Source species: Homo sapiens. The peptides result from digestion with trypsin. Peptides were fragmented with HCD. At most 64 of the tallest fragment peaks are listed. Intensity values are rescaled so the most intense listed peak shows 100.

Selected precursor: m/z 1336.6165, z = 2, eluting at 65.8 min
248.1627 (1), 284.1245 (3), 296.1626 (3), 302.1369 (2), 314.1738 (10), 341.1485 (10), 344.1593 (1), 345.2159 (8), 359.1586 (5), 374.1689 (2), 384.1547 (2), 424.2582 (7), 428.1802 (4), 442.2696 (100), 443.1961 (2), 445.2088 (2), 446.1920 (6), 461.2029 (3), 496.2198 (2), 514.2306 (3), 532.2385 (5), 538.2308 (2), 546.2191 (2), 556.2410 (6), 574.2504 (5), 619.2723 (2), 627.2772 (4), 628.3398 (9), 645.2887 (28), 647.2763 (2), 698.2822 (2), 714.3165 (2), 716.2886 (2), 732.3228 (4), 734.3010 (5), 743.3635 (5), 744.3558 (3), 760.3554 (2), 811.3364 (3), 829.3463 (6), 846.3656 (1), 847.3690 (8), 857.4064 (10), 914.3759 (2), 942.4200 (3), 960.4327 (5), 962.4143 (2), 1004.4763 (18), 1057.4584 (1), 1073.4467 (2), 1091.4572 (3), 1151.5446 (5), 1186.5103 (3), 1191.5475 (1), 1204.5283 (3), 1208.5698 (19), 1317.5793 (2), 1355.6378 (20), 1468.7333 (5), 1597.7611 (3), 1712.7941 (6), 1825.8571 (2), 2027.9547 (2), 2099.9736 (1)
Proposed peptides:
- (ac)-ASTGSQASDIDEIFGFFNDGEPPTK [99%]
Molecular formula: C117H170N28O44; Theoretical neutral mass: 2671.1926 Da; Intensity explained: 80%; Bond coverage: 19 of 24; From protein: Protein FAM118B (FAM118B, Q9BPY3); Organism: Homo sapiens; Observed mass: 2671.218 Da; Stretches of unproven order: A1-T3, D9-I10, G20-E21, T24-K25
Interpreted peaks:
ion	m/z
y4	442.2696
b7	645.2887
y12	1355.6378
y11	1208.5698
y9	1004.4763
b4-H2O	341.1485
y8	857.4064
y6	628.3398
y3	345.2159
y4-H2O	424.2582
b9-H2O	829.3463
y15	1712.7941
b5	446.1920
b6-H2O	556.2410
b4	359.1586
b10	960.4327
b6	574.2504
y10	1151.5446
y13	1468.7333
y7	743.3635
b8	732.3228
b5-H2O	428.1802
b7-H2O	627.2772
b3-H2O	284.1245
internal PPT	296.1626
b10-H2O	942.4200
y14	1597.7611
internal TGSQ	374.1689
b3	302.1369
y18	2027.9547
b13	1317.5793
b8-H2O	714.3165
y11-NH3	1191.5475
y2	248.1627
internal GSQA	344.1593
b11-H2O	1057.4584